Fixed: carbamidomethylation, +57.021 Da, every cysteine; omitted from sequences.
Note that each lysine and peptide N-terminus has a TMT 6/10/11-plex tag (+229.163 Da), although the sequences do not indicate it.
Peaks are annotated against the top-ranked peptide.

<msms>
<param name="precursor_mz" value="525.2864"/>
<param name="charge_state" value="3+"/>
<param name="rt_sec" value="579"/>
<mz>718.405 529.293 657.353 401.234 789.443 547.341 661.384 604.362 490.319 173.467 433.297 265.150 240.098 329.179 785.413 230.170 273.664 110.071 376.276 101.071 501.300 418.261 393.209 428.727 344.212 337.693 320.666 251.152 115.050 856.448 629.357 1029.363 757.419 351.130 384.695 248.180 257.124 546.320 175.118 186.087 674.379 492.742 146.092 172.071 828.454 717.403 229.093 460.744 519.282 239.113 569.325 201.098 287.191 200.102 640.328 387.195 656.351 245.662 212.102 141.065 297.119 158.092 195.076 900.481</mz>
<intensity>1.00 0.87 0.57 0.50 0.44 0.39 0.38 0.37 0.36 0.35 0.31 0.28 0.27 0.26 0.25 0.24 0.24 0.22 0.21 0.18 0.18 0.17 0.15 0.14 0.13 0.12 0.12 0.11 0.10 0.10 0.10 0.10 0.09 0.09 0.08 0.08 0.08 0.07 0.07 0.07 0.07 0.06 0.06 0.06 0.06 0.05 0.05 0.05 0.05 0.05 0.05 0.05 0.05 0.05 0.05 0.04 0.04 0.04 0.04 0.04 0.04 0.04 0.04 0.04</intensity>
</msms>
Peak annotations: y1 +K = 376.276, y2 +G = 433.297, y3 +G = 490.319, y3^2 = 245.662, y4 +G = 547.341, y5 +G = 604.362, y6 +G = 661.384, y7 +G = 718.405, y8 +A = 789.443, b1 +G = 287.191, b2 +G = 344.212, b3 +G = 401.234, b4 +Q = 529.293, b5 +Q = 657.353, b6 +Q = 785.413, b7 +A = 856.448, y9-NH3 = 900.481, b5-NH3 = 640.328, a4 = 501.300, a5 = 629.357, a6 = 757.419, a7 = 828.454, prec-H2O^3 = 519.282, internal GG = 115.050, internal GQ-CO = 158.092, internal GGG = 172.071, internal GQ = 186.087, internal QA = 200.102, internal GGGG = 229.093, internal QQ = 257.124, imm Q = 101.071, tag ion = 230.170
Interpretation: GGGQQQAGGGGGGK
ID confidence: 0.99
PTMs: only the fixed ones; Molecular formula: C58[13C]8H110N20[15N]2O22; Explained intensity: 67%; Bond coverage: 13 of 13; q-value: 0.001; Protein: Putative UPF0507 protein (CTHT_0053300, G0SDX1); Residues: 71-84; Species: Chaetomium thermophilum; Order not shown by the fragments: none

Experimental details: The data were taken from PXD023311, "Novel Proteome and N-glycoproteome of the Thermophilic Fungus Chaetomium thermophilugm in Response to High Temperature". Organism: Thermochaetoides thermophila. Sample details: strain: CGMCC 3.17990; material: mycelium; medium: CCM medium; time: 3 days growth; temperature: 30, 50 and 55 °C mixed in one TMT set; fraction: 3. Peptides were produced with trypsin as the protease. Acquisition details: instrument Q Exactive Plus, fragmentation HCD.